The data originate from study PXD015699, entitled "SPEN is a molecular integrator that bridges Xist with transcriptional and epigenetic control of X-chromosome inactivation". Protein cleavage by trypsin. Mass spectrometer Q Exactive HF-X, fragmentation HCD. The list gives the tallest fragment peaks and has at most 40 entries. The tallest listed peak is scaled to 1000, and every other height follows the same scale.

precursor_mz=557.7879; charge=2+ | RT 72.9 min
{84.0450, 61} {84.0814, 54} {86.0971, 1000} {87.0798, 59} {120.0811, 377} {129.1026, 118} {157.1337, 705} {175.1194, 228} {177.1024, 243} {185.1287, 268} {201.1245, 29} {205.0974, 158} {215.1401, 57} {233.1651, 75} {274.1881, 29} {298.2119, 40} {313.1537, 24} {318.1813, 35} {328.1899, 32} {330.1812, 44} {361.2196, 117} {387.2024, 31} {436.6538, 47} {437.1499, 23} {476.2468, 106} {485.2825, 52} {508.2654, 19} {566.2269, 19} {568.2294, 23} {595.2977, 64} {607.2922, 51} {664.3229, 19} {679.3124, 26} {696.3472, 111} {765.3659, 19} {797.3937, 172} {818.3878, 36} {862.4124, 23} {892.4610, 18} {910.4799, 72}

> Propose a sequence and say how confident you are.
1. GFLTTSFWR (prob. 0.99)

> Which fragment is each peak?
| m/z | ion |
|---|---|
| 175.1194 | y(1) |
| 508.2654 | y(3) |
| 595.2977 | y(4) |
| 696.3472 | y(5) |
| 797.3937 | y(6) |
| 910.4799 | y(7) |
| 205.0974 | b(2) |
| 318.1813 | b(3) |
| 892.4610 | y(7)-18 |
| 177.1024 | a(2) |
| 215.1401 | int LT |
| 86.0971 | imm L/I |
| 120.0811 | imm F |

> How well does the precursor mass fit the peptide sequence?
Since the calculated m/z is 557.7876, the error works out to +0.5 ppm.

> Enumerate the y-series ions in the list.
y1, y3, y4, y5, y6 and y7.

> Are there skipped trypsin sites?
No, none.